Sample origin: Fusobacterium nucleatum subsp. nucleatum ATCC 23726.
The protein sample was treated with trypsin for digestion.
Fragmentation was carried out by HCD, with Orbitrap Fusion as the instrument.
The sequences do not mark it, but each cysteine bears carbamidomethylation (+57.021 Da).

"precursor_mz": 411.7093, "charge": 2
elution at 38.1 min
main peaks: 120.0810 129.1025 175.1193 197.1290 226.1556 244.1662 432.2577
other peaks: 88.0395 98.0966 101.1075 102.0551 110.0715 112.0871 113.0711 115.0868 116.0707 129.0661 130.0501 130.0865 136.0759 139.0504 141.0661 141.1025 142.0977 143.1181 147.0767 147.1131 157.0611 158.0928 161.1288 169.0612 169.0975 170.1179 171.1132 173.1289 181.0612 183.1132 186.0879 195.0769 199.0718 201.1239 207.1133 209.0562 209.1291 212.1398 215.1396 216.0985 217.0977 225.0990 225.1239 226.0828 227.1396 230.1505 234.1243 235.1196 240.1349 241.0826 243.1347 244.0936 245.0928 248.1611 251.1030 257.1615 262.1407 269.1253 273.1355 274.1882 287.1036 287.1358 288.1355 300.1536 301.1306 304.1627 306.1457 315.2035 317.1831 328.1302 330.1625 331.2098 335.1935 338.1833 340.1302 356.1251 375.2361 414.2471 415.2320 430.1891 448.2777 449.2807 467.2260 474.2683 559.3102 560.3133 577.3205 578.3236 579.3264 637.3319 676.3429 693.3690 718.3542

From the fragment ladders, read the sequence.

The precursor m/z of 411.7093 at charge 2+ translates to a neutral mass of 821.404 Da.

y ions read from the C-terminal end; the starting point is water plus a proton (19.018):
y1 175.1193: +156.1015 = R
y2 274.1882: +99.0689 = V
y3 375.2361: +101.0479 = T
y4 432.2577: +57.0216 = G
y5 579.3264: +147.0687 = F
y6 693.3690: +114.0426 = N
Beyond the last y ion, up to the whole peptide (MH+): 129.04 = E

The match is the peptide ENFGTVR. Its calculated mass is 821.403 Da.

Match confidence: confident
Annotated peaks:
ion	m/z
y_1	175.1193
y_2	274.1882
y_3	375.2361
y_4	432.2577
y_5	579.3264
y_6	693.3690
b_2	244.0936
y_1-NH3	158.0928
y_2-NH3	257.1615
y_4-H2O	414.2471
y_4-NH3	415.2320
y_6-NH3	676.3429
y_6-H2O 2+	338.1833
b_2-H2O	226.0828
a_1	102.0551
a_2	216.0985
internal FGT-H2O	288.1355
internal FGT	306.1457
R-NH3 immonium	112.0871
F immonium	120.0810